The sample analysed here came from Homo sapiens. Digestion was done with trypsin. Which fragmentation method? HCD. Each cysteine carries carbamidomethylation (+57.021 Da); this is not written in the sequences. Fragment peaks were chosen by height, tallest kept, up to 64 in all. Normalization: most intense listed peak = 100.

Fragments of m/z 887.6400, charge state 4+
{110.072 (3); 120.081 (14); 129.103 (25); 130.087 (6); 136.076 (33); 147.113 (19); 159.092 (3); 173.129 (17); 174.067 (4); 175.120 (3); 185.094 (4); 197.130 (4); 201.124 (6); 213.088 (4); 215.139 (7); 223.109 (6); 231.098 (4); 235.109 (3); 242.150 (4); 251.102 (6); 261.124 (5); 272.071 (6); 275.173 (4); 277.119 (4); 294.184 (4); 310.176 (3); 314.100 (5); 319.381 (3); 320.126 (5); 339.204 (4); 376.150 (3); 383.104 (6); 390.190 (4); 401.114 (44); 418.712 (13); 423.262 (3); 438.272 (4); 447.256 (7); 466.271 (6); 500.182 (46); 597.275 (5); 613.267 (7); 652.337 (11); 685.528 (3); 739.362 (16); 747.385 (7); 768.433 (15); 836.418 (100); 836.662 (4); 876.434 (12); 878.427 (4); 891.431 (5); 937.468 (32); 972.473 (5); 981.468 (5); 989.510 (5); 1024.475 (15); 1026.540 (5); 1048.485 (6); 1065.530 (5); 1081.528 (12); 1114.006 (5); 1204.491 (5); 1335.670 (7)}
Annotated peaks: 147.113 y1 +K, 294.184 y2 +F, 466.271 y4 +TA, 652.337 y6 +GE, 739.362 y7 +S, 836.418 y8 +P, 418.712 y8++, 937.468 y9 +T, 1065.530 y10 +Q, 597.275 b5, 1204.491 b10, 129.103 y1-H2O, 130.087 y1-NH3, 1048.485 y10-NH3, 1114.006 y19-H2O++, 173.129 internal-TV-CO, 185.094 internal-PS, 201.124 internal-TV, 213.088 internal-TE-H2O, 231.098 internal-TE, 277.119 internal-FE, 110.072 Imm-H, 120.081 Imm-F, 136.076 Imm-Y
Suggested sequence: KYSSMFEDDTVTEYIYHCNVQTPSGETAFK, probability 90%
Elemental formula: C156H227N37O54S2 | Intensity explained: 53% | Bond coverage: 10 of 29 | Source protein: 1-acylglycerol-3-phosphate O-acyltransferase ABHD5 (ABHD5, Q8WTS1) | Residues whose order the peaks leave open: K1-M5, F6-T10, V11-V20, G25-E26, T27-A28